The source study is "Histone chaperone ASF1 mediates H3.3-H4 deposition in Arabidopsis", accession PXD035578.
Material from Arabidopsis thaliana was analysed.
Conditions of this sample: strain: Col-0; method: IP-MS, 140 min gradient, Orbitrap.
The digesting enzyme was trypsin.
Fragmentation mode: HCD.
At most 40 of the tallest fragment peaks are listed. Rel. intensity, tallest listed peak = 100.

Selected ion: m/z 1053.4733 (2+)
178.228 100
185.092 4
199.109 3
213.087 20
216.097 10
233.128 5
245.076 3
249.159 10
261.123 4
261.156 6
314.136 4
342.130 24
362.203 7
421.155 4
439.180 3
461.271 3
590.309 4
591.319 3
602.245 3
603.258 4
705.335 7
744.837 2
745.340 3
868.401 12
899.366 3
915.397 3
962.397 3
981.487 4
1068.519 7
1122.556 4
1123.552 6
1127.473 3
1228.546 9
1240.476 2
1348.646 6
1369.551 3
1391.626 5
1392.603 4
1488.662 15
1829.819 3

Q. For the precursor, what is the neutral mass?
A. Using (m/z − 1.00728) × 2, the mass is 2104.932 Da.

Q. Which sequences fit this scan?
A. LYPDEPYC(cam)SIYDEVTNK
Estimated probability: 99%

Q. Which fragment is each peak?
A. 261.156 -> y2, 362.203 -> y3, 461.271 -> y4, 590.309 -> y5, 705.335 -> y6, 868.401 -> y7, 981.487 -> y8, 1068.519 -> y9, 1228.546 -> y10, 1391.626 -> y11, 1488.662 -> y12, 744.837 -> y12^2, 915.397 -> y15^2, 249.159 -> a2, 342.130 -> int. PDE, 421.155 -> int. PYC(cam), 439.180 -> int. PDEP, 602.245 -> int. PDEPY, 745.340 -> y12^2 13C